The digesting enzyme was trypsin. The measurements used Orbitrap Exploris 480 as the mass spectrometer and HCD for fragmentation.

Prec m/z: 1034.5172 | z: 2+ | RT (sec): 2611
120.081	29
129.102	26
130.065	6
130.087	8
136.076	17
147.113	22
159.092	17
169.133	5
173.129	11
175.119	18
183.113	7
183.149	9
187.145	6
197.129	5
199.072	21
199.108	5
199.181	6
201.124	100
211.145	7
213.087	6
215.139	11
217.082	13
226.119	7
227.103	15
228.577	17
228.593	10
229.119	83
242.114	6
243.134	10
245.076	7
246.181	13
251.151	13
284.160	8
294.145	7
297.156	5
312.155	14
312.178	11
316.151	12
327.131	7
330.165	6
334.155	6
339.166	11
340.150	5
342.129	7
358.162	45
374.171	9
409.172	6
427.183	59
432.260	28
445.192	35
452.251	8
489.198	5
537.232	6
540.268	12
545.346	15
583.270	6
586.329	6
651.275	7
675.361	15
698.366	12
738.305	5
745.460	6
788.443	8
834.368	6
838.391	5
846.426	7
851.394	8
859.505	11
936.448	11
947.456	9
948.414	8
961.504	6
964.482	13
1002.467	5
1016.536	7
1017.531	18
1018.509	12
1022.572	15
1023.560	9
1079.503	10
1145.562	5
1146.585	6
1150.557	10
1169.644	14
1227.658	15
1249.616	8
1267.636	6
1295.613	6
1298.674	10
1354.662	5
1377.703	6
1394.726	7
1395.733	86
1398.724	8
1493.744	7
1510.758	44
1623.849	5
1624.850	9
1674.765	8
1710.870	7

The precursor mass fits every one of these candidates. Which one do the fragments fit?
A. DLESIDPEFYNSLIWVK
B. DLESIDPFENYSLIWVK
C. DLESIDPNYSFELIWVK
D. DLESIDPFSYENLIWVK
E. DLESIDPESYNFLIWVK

Result: A, DLESIDPEFYNSLIWVK. Matched ions (b and y): 17 for A, 15 for B, 13 for C, 13 for D and 14 for E.

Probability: 99%
Fragment assignments: [(120.081, "imm F"), (129.102, "y1-H2O"), (130.087, "y1-NH3"), (136.076, "imm Y"), (147.113, "y1"), (159.092, "imm W"), (199.072, "internal ES-H2O"), (199.108, "internal PE-CO"), (201.124, "a2"), (213.087, "internal DP"), (215.139, "internal LE-CO"), (217.082, "internal ES"), (227.103, "internal PE"), (229.119, "b2"), (243.134, "internal LE"), (246.181, "y2"), (316.151, "internal SID"), (330.165, "a3"), (340.150, "b3-H2O"), (342.129, "internal DPE"), (358.162, "b3"), (374.171, "internal PEF"), (427.183, "b4-H2O"), (432.260, "y3"), (445.192, "b4"), (489.198, "internal DPEF"), (537.232, "internal PEFY"), (540.268, "b5-H2O"), (545.346, "y4"), (651.275, "internal PEFYN"), (698.366, "y11²⁺"), (738.305, "internal PEFYNS"), (745.460, "y6"), (859.505, "y7"), (1022.572, "y8"), (1169.644, "y9"), (1298.674, "y10"), (1395.733, "y11"), (1493.744, "y12-NH3"), (1510.758, "y12"), (1623.849, "y13"), (1624.850, "y13 13C"), (1710.870, "y14")]